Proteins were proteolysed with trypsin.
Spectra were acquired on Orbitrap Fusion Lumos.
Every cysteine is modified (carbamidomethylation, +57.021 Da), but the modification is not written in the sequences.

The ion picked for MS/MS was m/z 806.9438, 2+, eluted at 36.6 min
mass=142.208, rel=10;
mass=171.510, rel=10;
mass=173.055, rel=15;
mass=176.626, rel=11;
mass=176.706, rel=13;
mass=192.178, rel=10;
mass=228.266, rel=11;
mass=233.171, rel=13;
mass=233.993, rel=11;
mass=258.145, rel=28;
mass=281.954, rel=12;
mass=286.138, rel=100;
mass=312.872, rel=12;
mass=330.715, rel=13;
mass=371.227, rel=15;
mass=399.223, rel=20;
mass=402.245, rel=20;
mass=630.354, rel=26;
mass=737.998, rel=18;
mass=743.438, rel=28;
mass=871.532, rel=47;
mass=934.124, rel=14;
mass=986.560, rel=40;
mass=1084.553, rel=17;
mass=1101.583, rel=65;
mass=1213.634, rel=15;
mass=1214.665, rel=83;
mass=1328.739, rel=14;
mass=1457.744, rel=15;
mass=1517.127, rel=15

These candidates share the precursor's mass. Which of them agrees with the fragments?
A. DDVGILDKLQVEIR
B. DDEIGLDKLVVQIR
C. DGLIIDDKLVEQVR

Chosen: C (DGLIIDDKLVEQVR). Matched b and y ions: 0 for A, 0 for B and 10 for C.

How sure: confident, 99%
Assigned peaks: y3 +QVR (402.245), y5 +VE (630.354), y6 +L (743.438), y7 +K (871.532), y8 +D (986.560), y9 +D (1101.583), y10 +I (1214.665), b2 +DG (173.055), b3 +L (286.138), b4 +I (399.223), y9-17 (1084.553), a3 (258.145), a4 (371.227)